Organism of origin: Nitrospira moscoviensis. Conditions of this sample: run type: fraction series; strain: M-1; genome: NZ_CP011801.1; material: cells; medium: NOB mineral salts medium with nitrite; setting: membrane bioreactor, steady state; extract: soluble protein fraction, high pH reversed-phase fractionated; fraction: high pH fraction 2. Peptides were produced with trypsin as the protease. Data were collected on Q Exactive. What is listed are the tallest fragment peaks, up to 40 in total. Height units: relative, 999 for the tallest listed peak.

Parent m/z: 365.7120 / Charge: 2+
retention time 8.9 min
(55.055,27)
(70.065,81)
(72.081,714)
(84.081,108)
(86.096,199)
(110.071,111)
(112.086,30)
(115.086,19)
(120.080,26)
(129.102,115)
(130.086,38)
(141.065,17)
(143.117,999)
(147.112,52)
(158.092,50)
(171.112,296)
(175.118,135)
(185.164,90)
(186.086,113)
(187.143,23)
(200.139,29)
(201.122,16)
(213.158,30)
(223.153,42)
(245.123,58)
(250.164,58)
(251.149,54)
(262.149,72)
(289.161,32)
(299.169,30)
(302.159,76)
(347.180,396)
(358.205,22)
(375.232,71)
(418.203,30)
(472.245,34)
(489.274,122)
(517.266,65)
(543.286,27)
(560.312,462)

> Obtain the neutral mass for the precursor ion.
729.409 Da [(m/z − 1.00728) × 2].

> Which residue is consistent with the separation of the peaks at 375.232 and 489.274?
Gap 114.042: asparagine (N), residue mass 114.043.

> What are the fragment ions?
175.118 = y1, 262.149 = y2, 375.232 = y3, 489.274 = y4, 560.312 = y5, 171.112 = b2, 158.092 = y1-NH3, 245.123 = y2-NH3, 358.205 = y3-NH3, 472.245 = y4-NH3, 543.286 = y5-NH3, 143.117 = a2, 186.086 = internal-AN, 201.122 = internal-IS, 299.169 = internal-ANI, 72.081 = immonium V, 86.096 = immonium L/I, 112.086 = immonium R-NH3

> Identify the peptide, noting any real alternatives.
1. AVANISR, probability 99%

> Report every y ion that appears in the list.
y1, y2, y3, y4 and y5.